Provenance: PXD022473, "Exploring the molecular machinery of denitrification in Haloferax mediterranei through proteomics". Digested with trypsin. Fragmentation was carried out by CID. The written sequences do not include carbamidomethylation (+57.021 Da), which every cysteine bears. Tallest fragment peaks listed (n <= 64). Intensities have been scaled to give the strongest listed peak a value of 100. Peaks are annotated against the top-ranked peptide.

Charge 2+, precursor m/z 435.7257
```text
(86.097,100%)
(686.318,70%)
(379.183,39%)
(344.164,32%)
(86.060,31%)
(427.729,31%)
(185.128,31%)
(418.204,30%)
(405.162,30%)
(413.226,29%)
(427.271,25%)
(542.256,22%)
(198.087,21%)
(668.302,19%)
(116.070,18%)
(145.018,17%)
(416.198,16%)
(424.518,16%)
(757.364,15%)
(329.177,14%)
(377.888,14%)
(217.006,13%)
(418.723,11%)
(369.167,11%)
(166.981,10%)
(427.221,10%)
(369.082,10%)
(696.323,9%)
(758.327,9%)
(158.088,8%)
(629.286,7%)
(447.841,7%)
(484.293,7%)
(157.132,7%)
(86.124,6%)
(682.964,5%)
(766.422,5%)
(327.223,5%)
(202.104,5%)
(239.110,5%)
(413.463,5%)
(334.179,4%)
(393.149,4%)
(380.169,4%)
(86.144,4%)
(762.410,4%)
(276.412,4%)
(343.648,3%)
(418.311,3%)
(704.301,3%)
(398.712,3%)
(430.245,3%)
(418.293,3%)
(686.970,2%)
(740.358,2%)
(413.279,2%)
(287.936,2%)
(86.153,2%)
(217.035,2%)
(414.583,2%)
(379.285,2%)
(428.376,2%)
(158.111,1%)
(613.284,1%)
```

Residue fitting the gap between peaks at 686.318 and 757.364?
With a residue mass of 71.037, alanine (A) matches the gap of 71.046.

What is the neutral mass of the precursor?
From (m/z − 1.00728) × 2 we get 869.437 Da.

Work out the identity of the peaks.
86.097  immonium L/I
686.318  y(6)
379.183  y(7)++
185.128  b(2)
413.226  y(3)
668.302  y(6)-H2O
757.364  y(7)
329.177  b(4)
696.323  b(7)
157.132  a(2)

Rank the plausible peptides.
LAGSEHTR
Probability: 95%